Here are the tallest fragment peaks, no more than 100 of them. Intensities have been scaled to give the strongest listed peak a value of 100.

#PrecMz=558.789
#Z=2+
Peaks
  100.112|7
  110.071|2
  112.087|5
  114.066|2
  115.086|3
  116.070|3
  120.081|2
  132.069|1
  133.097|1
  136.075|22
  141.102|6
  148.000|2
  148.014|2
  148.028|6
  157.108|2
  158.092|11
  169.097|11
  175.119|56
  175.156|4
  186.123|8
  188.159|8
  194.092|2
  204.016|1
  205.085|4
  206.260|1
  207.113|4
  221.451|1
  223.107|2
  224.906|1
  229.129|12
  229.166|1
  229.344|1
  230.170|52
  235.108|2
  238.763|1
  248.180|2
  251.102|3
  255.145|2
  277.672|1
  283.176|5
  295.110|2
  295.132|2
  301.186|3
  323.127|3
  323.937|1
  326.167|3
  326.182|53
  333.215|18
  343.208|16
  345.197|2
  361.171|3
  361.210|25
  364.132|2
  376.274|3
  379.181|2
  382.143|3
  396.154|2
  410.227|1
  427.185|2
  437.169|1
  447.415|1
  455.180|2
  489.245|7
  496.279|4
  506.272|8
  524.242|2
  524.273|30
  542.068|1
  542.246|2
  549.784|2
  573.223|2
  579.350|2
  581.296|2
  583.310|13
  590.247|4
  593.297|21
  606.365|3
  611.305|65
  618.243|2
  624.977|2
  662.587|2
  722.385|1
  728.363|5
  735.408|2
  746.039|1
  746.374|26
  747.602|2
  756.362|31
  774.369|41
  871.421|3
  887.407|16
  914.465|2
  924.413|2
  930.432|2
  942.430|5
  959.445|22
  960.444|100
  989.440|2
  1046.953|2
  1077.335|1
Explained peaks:
- y1 +R, 175.119
- y3 +PA, 343.208
- y4 +Y, 506.272
- y5 +S, 593.297
- y6 +Y, 756.362
- b1 +(+229.16)-M, 361.210
- b2 +Y, 524.273
- b3 +S, 611.305
- b4 +Y, 774.369
- b5 +P, 871.421
- y1-H2O, 157.108
- y1-NH3, 158.092
- y2-NH3, 229.129
- y3-NH3, 326.182
- y4-NH3, 489.245
- a1, 333.215
- a2, 496.279
- a3, 583.310
- a4, 746.374
- parent-H2O(2+), 549.784
- internal PA-CO, 141.102
- internal PA, 169.097
- internal YS-CO, 223.107
- internal YS, 251.102
- Imm-R-NH3, 112.087
- Imm-Y, 136.075
- intact tag, 230.170
Hits:
* (+229.16)-MYSYPAR [0.99]
Chemical formula: C48[13C]4H78N11[15N]O13S
Calculated monoisotopic mass: 1115.5637 Da
Explained intensity: 64%
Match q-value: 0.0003
From protein: Heterogeneous nuclear ribonucleoproteins C1/C2 (Hnrnpc, Q9Z204)
Protein positions: 136-142
Taxon: Mus musculus
Precursor neutral mass: 1115.563 Da

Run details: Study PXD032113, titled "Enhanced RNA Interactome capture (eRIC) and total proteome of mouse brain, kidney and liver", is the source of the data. Source species: Mus musculus. The sample: strain: C57BL/6J; genotype: wild type. Cleaved with trypsin. Which instrument? Orbitrap Fusion Lumos.